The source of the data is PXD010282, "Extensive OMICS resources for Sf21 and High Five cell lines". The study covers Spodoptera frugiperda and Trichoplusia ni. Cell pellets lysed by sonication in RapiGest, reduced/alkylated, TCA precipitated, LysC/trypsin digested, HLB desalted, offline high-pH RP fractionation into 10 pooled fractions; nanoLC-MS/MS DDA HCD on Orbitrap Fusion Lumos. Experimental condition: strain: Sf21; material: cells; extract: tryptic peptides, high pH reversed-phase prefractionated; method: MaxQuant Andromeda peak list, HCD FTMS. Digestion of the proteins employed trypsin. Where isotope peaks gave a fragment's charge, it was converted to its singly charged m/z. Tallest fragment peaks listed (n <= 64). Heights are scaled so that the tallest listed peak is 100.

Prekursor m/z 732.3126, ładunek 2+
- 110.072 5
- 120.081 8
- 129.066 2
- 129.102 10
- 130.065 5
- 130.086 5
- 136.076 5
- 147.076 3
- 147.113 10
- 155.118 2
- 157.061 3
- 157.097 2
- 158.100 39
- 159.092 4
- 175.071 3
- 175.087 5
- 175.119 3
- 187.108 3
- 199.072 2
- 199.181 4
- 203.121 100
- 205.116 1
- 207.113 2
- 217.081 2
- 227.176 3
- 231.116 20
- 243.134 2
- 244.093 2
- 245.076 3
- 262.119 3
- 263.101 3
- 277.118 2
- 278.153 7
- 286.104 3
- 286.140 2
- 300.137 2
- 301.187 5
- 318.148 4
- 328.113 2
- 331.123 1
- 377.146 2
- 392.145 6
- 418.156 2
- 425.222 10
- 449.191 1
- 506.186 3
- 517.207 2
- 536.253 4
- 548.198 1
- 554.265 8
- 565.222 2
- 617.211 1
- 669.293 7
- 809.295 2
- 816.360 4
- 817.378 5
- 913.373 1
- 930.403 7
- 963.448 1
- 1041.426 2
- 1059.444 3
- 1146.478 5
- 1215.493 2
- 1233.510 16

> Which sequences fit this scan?
MVSSENFDEFMK
Confidence: 0.99
Also possible: none found

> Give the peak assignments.
120.081: imm F | 129.102: y1-H2O | 130.086: y1-NH3 | 147.076: internal-SS-CO | 147.113: y1 | 157.061: internal-SS-H2O | 175.071: internal-SS | 187.108: internal-VS | 199.072: internal-SE-H2O | 203.121: a2 | 217.081: internal-SE | 231.116: b2 | 244.093: internal-EN | 245.076: internal-DE | 262.119: internal-NF | 263.101: internal-FD | 277.118: internal-EF | 278.153: y2 | 300.137: b3-H2O | 318.148: b3 | 331.123: internal-SEN | 377.146: internal-NFD | 392.145: internal-FDE | 418.156: internal-SSEN | 425.222: y3 | 506.186: internal-ENFD | 536.253: y4-H2O | 554.265: y4 | 669.293: y5 | 816.360: y6 | 913.373: y7-NH3 | 930.403: y7 | 1041.426: y8-H2O | 1059.444: y8 | 1146.478: y9 | 1215.493: y10-H2O | 1233.510: y10

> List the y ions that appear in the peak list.
y1, y2, y3, y4, y5, y6, y7, y8, y9 and y10.

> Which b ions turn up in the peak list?
b2 and b3.